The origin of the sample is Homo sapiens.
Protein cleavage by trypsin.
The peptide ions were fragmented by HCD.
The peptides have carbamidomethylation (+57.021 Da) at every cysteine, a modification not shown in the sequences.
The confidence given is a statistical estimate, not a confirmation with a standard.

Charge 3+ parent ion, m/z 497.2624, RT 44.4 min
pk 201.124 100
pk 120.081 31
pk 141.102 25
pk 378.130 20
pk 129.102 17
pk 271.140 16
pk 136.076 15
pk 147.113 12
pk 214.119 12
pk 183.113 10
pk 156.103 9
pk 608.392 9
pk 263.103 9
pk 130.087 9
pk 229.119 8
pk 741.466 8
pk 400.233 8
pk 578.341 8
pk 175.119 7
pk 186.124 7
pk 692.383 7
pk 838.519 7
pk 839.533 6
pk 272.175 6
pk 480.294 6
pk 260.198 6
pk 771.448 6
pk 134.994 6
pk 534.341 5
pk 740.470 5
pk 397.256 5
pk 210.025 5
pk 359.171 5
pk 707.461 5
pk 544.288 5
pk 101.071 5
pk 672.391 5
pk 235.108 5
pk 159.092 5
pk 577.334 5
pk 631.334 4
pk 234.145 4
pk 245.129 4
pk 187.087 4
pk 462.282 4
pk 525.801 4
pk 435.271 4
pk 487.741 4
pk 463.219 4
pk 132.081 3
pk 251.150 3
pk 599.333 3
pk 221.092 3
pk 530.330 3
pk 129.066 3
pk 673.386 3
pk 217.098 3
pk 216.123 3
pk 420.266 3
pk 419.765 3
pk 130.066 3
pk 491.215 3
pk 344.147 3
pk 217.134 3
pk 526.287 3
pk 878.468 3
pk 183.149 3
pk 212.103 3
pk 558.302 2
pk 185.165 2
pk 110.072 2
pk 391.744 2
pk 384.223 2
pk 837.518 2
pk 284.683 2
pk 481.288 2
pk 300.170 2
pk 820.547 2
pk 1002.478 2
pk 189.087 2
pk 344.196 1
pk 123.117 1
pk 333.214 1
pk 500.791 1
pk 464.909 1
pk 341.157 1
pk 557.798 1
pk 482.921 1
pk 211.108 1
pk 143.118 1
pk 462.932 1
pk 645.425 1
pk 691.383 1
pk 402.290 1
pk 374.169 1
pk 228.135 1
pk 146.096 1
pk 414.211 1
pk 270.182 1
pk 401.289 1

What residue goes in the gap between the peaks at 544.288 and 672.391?
For a gap of 128.103, the match is lysine (K), with residue mass 128.095.

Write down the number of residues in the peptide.
12 residues in total.

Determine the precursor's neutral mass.
First m/z − 1.00728, then × 3: 1488.765 Da.

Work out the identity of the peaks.
y(1)+ +K at 147.113, y(2)+ +I at 260.198, y(3)+ +H at 397.256, y(4)+ +M(+15.99) at 544.288, y(5)+ +K at 672.391, y(6)+ +V at 771.448, y(9)++ +DDL at 557.798, y(10)++ +F at 631.334, b(2)+ +DI at 229.119, b(4)+ +FD at 491.215, y(1)-H2O+ at 129.102, y(1)-NH3+ at 130.087, y(4)-CH4SO+ at 480.294, y(5)-CH4SO+ at 608.392, y(6)-CH4SO+ at 707.461, y(7)-CH4SO+ at 820.547, y(9)-CH4SO++ at 525.801, y(10)-CH4SO++ at 599.333, b(2)-H2O+ at 211.108, a(2)+ at 201.124, a(4)+ at 463.219, int(DDL) at 344.147, int(FDD) at 378.130, imm(H) at 110.072, imm(F) at 120.081, y(9)++ isotope at 558.302

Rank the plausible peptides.
1. DIFDDLVKM(+15.99)HIK (99%)

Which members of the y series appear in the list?
y1, y2, y3, y4, y5, y6, y9 and y10.